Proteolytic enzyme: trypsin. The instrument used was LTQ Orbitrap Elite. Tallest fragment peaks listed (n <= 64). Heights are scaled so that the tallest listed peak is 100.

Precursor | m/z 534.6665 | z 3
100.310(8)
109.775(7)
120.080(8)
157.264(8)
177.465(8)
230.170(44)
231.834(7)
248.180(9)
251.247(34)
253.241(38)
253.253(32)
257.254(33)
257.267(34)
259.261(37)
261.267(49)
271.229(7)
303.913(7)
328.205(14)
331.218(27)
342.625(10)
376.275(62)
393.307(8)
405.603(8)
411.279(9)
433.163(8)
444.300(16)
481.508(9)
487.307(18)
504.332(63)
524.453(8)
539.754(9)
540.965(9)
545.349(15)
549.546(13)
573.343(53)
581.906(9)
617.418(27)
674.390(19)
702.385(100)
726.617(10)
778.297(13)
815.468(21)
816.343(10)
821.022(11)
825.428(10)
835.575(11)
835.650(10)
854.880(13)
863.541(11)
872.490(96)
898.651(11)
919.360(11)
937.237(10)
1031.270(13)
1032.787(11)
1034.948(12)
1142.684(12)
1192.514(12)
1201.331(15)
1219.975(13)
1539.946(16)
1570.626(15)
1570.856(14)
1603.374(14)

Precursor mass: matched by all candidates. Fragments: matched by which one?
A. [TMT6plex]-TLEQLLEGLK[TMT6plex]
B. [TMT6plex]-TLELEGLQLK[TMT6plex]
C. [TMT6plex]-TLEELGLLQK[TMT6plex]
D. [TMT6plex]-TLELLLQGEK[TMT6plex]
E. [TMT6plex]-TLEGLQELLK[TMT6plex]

Answer: C
A count of matched b and y ions gives 4 for A, 7 for B, 9 for C, 4 for D and 4 for E.

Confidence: high
Peak identities: 230.170 -> cleaved tag, 331.218 -> b(1), 376.275 -> y(1), 444.300 -> b(2), 487.307 -> y(2)-NH3, 504.332 -> y(2), 545.349 -> a(3), 573.343 -> b(3), 617.418 -> y(3), 674.390 -> a(4), 702.385 -> b(4), 815.468 -> b(5), 872.490 -> b(6)